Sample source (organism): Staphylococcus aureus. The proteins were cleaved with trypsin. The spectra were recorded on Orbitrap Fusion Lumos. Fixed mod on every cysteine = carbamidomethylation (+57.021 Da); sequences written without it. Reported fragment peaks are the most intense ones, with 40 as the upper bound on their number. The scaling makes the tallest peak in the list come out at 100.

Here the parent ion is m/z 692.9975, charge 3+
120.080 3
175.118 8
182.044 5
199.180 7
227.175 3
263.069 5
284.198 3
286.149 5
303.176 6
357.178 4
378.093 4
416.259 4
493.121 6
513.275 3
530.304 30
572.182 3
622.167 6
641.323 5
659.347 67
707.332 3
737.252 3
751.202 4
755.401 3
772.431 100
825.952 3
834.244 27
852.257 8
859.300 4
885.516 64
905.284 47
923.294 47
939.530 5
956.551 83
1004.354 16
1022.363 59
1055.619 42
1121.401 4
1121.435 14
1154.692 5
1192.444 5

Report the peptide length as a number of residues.
18 residues.

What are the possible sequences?
DM(ox)DDEETAVVALIENIQR
Est. probability: 0.99
Other possibilities: -

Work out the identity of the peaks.
  175.118 y1
  303.176 y2
  416.259 y3
  530.304 y4
  659.347 y5
  772.431 y6
  885.516 y7
  956.551 y8
  1055.619 y9
  1154.692 y10
  263.069 b2
  378.093 b3
  493.121 b4
  622.167 b5
  751.202 b6
  852.257 b7
  923.294 b8
  1022.363 b9
  1121.435 b10
  286.149 y2-17
  513.275 y4-17
  755.401 y6-17
  939.530 y8-17
  834.244 b7-18
  859.300 b8-64
  905.284 b8-18
  1004.354 b9-18
  199.180 internal LI-28
  227.175 internal LI
  284.198 internal VAL
  357.178 internal IEN

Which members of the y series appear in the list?
y1, y2, y3, y4, y5, y6, y7, y8, y9 and y10.

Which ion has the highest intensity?
The peak at m/z 772.431 comes from y6, that is, the last 6 residues (IENIQR), charge 1+.

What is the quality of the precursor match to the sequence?
Theory gives m/z 692.9966; the error is then +1.2 ppm.